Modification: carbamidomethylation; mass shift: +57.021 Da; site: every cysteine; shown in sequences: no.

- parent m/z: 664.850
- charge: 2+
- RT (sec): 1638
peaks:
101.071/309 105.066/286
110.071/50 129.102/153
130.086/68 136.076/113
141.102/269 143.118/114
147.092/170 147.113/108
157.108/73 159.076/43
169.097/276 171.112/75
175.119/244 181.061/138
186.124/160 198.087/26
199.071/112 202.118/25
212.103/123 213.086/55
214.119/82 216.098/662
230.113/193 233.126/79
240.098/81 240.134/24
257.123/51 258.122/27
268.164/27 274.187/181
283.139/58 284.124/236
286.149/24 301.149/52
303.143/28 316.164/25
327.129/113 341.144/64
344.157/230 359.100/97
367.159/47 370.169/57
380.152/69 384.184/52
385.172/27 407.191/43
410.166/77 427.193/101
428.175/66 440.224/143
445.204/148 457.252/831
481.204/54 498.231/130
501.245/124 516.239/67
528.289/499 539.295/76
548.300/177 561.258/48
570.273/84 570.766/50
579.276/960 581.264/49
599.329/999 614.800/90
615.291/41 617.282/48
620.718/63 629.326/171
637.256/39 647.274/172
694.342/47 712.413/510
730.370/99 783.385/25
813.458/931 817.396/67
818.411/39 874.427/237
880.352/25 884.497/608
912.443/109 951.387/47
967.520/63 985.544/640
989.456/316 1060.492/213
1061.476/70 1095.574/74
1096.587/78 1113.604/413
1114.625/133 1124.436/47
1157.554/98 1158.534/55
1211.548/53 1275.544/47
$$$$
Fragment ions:
599.329 y6+
813.458 y8+
457.252 y4+
216.098 b2+
985.544 y10+
884.497 y9+
712.413 y7+
528.289 y5+
1113.604 y11+
101.071 immonium Q
169.097 int. AP
141.102 int. AP-CO
175.119 y1+
344.157 b3+
230.113 int. QT
548.300 y11-H2O++
445.204 b4+
440.224 y4-NH3+
498.231 b5-H2O+
212.103 int. QT-H2O
327.129 b3-NH3+
199.071 b2-NH3+
427.193 b4-H2O+
730.370 b7+
157.108 y1-H2O+
516.239 b5+
428.175 b4-NH3+
283.139 int. PGQ
301.149 int. QTA
257.123 int. QQ
198.087 b2-H2O+
316.164 a3+
202.118 int. QT-CO
240.134 int. AAP
286.149 y2-NH3+
Call: SQQTATIAAPGQR (99%)
Modified residues: none | Formula: C54H93N19O20 | Calculated monoisotopic mass: 1327.6844 Da | Backbone bonds with an ion: 9 of 12 | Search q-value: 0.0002 | Stretches of unproven order: S1-Q2, P10-Q12

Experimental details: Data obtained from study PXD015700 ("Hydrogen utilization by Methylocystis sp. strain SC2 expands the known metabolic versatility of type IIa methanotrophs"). The sample analysed here came from Methylocystis hydrogenophila. Sample details: strain: SC2; material: cells. Protease: trypsin. Analysis was carried out on Q Exactive.